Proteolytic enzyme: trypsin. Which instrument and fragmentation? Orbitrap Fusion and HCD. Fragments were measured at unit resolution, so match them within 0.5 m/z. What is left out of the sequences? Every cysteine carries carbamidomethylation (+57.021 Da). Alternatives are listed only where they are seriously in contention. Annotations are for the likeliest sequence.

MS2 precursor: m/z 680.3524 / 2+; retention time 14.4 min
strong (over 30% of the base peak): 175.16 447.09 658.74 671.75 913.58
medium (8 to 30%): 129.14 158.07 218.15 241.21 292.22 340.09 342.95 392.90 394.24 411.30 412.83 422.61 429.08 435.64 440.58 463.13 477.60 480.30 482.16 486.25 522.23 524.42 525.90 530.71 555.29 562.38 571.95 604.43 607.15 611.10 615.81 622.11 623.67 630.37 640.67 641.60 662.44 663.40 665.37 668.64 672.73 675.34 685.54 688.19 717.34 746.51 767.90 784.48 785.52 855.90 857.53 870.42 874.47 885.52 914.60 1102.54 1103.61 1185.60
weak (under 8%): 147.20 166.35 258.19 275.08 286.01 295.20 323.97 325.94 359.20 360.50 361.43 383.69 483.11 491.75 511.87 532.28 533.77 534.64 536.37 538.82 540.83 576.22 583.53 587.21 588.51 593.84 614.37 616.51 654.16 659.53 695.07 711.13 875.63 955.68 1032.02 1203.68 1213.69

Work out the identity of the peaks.
  175.16 y1
  447.09 y4
  576.22 y5
  675.34 y6
  746.51 y7
  874.47 y8
  1102.54 y10
  258.19 b2
  486.25 b4
  614.37 b5
  685.54 b6
  784.48 b7
  392.90 b7++
  913.58 b8
  1185.60 b11
  158.07 y1-NH3
  241.21 b2-NH3
  885.52 a8
  671.75 parent-H2O++
  785.52 b7 isotope
  875.63 y8 isotope
  914.60 b8 isotope

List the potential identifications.
TRVEQAVESGQR
Match probability: 99%

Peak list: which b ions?
b2, b4, b5, b6, b7, b8 and b11.

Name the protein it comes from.
L,D-transpeptidase family protein (KEC54_08040, A0A1P8QIM4), residues 355 to 366.